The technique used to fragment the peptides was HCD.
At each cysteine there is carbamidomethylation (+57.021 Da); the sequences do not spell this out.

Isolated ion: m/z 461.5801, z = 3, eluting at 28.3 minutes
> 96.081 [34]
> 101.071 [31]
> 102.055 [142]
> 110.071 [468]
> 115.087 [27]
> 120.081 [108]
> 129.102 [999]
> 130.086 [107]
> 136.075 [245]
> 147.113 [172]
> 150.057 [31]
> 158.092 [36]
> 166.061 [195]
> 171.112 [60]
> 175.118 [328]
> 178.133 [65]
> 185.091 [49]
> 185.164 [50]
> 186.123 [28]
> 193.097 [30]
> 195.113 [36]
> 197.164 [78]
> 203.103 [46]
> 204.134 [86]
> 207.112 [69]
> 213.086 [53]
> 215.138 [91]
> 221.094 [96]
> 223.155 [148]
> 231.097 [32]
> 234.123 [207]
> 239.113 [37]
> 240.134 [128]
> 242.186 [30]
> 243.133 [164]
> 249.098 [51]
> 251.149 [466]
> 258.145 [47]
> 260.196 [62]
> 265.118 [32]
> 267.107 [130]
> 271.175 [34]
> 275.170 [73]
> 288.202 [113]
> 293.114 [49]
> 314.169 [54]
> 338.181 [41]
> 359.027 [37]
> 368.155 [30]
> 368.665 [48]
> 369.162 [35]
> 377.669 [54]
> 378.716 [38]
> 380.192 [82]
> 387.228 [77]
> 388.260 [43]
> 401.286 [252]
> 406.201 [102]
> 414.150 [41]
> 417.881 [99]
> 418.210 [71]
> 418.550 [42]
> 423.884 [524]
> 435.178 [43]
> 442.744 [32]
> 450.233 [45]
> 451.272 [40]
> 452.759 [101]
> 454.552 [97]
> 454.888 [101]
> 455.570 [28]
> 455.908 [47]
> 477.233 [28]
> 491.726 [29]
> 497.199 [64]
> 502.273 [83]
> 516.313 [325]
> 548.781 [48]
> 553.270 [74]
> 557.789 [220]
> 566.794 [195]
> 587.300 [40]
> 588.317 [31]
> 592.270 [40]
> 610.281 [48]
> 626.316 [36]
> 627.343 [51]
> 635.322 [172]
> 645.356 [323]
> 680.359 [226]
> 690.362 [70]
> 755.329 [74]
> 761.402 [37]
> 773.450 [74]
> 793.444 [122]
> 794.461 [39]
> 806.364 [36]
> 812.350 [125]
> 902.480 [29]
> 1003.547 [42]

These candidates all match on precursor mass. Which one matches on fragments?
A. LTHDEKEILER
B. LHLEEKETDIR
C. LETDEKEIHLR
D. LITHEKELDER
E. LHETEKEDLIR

Answer: E
b and y ions matched to peaks: 3 for A, 6 for B, 4 for C, 2 for D and 15 for E.

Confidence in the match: very strong, 99%
Interpreted peaks:
m/z 102.055: imm. E
m/z 110.071: imm. H
m/z 158.092: y1-NH3+
m/z 175.118: y1+
m/z 223.155: a2+
m/z 251.149: b2+
m/z 271.175: y2-NH3+
m/z 288.202: y2+
m/z 368.155: internal-HET
m/z 378.716: y6-NH3++
m/z 380.192: b3+
m/z 387.228: y6++
m/z 401.286: y3+
m/z 423.884: y10+++
m/z 442.744: y7-H2O++
m/z 455.908: parent-NH3+++
m/z 491.726: b8++
m/z 497.199: internal-HETE
m/z 502.273: y8++
m/z 516.313: y4+
m/z 557.789: y9-H2O++
m/z 566.794: y9++
m/z 592.270: b5-H2O+
m/z 610.281: b5+
m/z 626.316: y10-H2O++
m/z 627.343: y5-H2O+
m/z 635.322: y10++
m/z 645.356: y5+
m/z 773.450: y6+
m/z 1003.547: y8+